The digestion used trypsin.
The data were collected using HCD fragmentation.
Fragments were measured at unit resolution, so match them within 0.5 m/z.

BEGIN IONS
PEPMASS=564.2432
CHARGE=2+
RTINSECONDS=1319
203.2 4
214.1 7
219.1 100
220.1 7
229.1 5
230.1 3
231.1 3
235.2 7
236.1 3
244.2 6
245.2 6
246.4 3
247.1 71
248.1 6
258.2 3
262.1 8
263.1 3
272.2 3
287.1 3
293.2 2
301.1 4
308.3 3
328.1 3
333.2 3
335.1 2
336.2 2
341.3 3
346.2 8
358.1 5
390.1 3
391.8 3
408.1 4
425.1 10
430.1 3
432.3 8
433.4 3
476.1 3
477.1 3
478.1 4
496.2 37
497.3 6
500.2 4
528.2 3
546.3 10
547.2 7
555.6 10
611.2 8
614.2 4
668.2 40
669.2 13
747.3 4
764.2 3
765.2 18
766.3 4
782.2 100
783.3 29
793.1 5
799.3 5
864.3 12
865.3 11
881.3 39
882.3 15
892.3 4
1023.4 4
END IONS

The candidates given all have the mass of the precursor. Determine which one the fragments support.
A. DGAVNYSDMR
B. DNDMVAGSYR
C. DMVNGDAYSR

DMVNGDAYSR, labeled C.

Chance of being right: 99%
Explained peaks: {"219.1": "a2", "229.1": "b2-H2O", "244.2": "y2-H2O", "245.2": "y2-NH3", "247.1": "b2", "262.1": "y2", "328.1": "b3-H2O", "346.2": "b3", "408.1": "y3-NH3", "425.1": "y3", "478.1": "y4-H2O", "496.2": "y4", "497.3": "y4 iso1", "500.2": "b5-NH3", "611.2": "y5", "614.2": "b6-H2O", "668.2": "y6", "669.2": "y6 iso1", "765.2": "y7-NH3", "766.3": "y7-NH3 iso1", "782.2": "y7", "783.3": "y7 iso1", "864.3": "y8-NH3", "881.3": "y8", "882.3": "y8 iso1"}